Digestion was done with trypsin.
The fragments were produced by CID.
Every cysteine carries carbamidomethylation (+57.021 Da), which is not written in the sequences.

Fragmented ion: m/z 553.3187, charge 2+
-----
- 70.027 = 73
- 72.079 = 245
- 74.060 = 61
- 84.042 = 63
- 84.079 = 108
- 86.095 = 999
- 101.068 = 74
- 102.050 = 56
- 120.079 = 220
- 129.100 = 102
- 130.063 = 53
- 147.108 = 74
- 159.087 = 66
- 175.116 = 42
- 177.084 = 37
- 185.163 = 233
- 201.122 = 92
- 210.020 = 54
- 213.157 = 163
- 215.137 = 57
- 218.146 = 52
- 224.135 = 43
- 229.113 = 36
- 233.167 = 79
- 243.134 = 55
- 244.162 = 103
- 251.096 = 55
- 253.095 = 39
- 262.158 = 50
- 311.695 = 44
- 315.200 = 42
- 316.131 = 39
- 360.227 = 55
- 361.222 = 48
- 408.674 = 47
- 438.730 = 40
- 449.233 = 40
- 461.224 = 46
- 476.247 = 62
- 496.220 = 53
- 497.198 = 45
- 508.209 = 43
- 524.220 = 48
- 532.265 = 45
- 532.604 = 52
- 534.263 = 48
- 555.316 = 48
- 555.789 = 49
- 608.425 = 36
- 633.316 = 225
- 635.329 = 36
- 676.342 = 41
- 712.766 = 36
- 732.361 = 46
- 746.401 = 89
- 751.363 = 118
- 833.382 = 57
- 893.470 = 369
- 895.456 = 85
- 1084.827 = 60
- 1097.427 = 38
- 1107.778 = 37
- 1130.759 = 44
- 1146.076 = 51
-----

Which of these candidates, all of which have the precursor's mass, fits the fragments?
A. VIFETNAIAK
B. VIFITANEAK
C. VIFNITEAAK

B - VIFITANEAK. How many b and y ions match? 5 for A, 7 for B and 5 for C.

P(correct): 99%
Peaks accounted for:
mz,ion
86.095,Imm-L/I
893.470,y8
72.079,Imm-V
185.163,a2
633.316,y6
120.079,Imm-F
213.157,b2
84.079,Imm-K-NH3
129.100,y1-H2O
201.122,y2-NH3
746.401,y7
74.060,Imm-T
215.137,internal-IT
360.227,b3
218.146,y2
461.224,y4
532.265,y5
438.730,y8-NH3 2+